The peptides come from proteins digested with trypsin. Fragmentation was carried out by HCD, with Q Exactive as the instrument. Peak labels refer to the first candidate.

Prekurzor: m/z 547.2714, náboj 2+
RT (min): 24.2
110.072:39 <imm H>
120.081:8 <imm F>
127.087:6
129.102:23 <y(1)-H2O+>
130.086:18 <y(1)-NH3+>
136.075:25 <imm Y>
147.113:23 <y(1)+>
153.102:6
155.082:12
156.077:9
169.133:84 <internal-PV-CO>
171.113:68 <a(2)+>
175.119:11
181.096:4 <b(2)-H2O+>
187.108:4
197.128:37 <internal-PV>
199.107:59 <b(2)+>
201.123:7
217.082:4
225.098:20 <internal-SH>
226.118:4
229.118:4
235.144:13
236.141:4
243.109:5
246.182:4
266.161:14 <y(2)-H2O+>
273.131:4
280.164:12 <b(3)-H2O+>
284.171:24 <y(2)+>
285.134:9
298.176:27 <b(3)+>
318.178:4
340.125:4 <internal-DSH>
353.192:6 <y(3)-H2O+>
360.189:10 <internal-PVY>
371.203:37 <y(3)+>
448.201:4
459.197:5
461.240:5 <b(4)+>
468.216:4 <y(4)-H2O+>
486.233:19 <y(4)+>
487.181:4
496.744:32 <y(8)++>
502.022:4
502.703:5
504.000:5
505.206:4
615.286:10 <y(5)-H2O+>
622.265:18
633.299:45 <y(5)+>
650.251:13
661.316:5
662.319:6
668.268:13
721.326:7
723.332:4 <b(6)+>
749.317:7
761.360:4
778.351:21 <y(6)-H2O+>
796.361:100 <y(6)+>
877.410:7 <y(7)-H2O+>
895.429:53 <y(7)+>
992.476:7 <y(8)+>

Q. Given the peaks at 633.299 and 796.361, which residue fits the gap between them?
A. Taking the difference yields 163.062, in agreement with tyrosine (Y), residue mass 163.063.

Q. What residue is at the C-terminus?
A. Lysine, written K.

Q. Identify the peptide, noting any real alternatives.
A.
  TPVYFDSHK: 0.99